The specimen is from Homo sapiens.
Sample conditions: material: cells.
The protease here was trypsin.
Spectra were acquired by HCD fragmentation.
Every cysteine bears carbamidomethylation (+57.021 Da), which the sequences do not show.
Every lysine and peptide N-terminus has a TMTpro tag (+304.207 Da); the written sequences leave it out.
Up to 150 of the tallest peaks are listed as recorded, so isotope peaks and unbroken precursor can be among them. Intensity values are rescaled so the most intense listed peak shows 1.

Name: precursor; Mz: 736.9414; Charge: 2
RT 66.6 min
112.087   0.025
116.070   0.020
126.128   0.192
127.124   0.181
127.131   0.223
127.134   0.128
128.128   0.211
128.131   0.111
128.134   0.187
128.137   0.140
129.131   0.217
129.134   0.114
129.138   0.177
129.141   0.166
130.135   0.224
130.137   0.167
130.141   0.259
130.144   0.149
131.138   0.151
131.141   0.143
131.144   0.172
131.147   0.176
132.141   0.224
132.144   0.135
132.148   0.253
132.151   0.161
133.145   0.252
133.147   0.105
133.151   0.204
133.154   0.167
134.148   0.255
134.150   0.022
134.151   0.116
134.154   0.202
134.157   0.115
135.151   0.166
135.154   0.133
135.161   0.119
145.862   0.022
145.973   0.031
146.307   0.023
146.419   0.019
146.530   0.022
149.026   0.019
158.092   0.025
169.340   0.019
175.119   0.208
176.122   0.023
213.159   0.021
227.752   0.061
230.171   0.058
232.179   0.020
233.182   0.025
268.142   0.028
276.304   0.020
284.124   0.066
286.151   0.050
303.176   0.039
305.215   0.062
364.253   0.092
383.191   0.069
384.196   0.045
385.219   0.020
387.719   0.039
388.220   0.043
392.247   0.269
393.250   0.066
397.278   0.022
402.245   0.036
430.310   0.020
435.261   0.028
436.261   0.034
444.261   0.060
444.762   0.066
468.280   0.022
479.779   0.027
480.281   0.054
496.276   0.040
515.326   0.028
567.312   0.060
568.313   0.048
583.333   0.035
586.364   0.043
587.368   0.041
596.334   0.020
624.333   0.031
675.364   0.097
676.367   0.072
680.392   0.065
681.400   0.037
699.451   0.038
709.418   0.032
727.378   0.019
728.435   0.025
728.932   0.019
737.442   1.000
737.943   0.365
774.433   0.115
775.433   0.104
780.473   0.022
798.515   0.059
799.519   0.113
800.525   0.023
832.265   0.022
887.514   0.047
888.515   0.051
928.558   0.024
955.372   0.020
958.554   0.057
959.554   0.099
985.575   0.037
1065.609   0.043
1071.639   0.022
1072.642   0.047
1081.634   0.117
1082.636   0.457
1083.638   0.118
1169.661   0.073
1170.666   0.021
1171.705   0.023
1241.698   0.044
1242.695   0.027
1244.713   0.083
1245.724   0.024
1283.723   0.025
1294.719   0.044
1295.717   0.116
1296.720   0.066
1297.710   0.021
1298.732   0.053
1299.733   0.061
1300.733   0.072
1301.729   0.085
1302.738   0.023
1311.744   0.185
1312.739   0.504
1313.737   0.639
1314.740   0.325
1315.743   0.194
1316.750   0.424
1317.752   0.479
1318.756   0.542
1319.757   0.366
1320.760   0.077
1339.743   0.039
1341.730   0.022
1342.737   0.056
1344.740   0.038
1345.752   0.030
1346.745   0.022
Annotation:
  392.247 b1
  130.141 reporter
  134.148 reporter
  132.148 reporter
  133.145 reporter
  132.141 reporter
  130.135 reporter
  127.131 reporter
  129.131 reporter
  128.128 reporter
  175.119 y1
  133.151 reporter
  134.154 reporter
  126.128 reporter
  128.134 reporter
  127.124 reporter
  129.138 reporter
  131.147 reporter
  131.144 reporter
  130.137 reporter
  133.154 reporter
  129.141 reporter
  135.151 reporter
  132.151 reporter
  131.138 reporter
  130.144 reporter
  131.141 reporter
  128.137 reporter
  132.144 reporter
  135.154 reporter
  127.134 reporter
  135.161 reporter
  1081.634 y10
  134.151 reporter
  134.157 reporter
  774.433 b5
  129.134 reporter
  128.131 reporter
  133.147 reporter
  775.433 b5 iso1
  675.364 b4
  364.253 a1
  676.367 b4 iso1
  393.250 b1 iso1
  305.215 cleaved tag
  798.515 y7
  958.554 b7
  888.515 b6 iso1
  286.151 y2-NH3
  887.514 b6
  586.364 y5
  303.176 y2
  699.451 y6
  402.245 y3
  515.326 y4
  158.092 y1-NH3
  112.087 imm. R-NH3
  728.435 p-NH3²⁺
  176.122 y1 iso1
  134.150 reporter
  1071.639 b8
  385.219 y3-NH3
  728.932 p-NH3²⁺ iso1
Candidate peptides:
1. SPGEVLALVQR, almost certain
Chemical formula: C59[13C]7H114N16[15N]2O19
Error: -0.0 ppm
Share of listed intensity explained: 48%
Bonds covered: 8 of 10
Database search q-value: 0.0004
Protein's organism: Homo sapiens
Order taken from the database: P2-E4